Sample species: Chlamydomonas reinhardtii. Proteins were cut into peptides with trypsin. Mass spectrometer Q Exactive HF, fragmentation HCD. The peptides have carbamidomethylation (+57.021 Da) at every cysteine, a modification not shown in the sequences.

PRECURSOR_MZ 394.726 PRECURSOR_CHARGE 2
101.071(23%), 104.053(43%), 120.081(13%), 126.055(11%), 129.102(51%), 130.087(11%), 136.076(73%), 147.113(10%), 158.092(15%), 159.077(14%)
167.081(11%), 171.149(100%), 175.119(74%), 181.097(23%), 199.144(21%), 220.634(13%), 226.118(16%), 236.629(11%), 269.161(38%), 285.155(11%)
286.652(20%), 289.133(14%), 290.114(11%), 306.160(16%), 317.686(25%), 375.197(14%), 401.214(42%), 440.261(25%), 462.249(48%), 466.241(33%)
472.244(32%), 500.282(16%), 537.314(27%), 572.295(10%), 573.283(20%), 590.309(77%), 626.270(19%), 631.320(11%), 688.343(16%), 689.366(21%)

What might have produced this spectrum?
* VVQGVMR | confident, 99%

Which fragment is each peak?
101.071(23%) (imm Q), 104.053(43%) (imm M), 120.081(13%) (n/a), 126.055(11%) (n/a), 129.102(51%) (n/a), 130.087(11%) (n/a), 136.076(73%) (n/a), 147.113(10%) (n/a), 158.092(15%) (y1-NH3), 159.077(14%) (n/a)
167.081(11%) (n/a), 171.149(100%) (a2), 175.119(74%) (y1), 181.097(23%) (n/a), 199.144(21%) (b2), 220.634(13%) (n/a), 226.118(16%) (n/a), 236.629(11%) (n/a), 269.161(38%) (n/a), 285.155(11%) (internal VQG)
286.652(20%) (n/a), 289.133(14%) (y2-NH3), 290.114(11%) (n/a), 306.160(16%) (y2), 317.686(25%) (n/a), 375.197(14%) (n/a), 401.214(42%) (n/a), 440.261(25%) (n/a), 462.249(48%) (y4), 466.241(33%) (n/a)
472.244(32%) (n/a), 500.282(16%) (n/a), 537.314(27%) (n/a), 572.295(10%) (n/a), 573.283(20%) (y5-NH3), 590.309(77%) (y5), 626.270(19%) (n/a), 631.320(11%) (n/a), 688.343(16%) (n/a), 689.366(21%) (n/a)

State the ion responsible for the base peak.
The ion a2 gives the peak at m/z 171.149; it corresponds to the first 2 residues (VV), charge 1+, minus CO.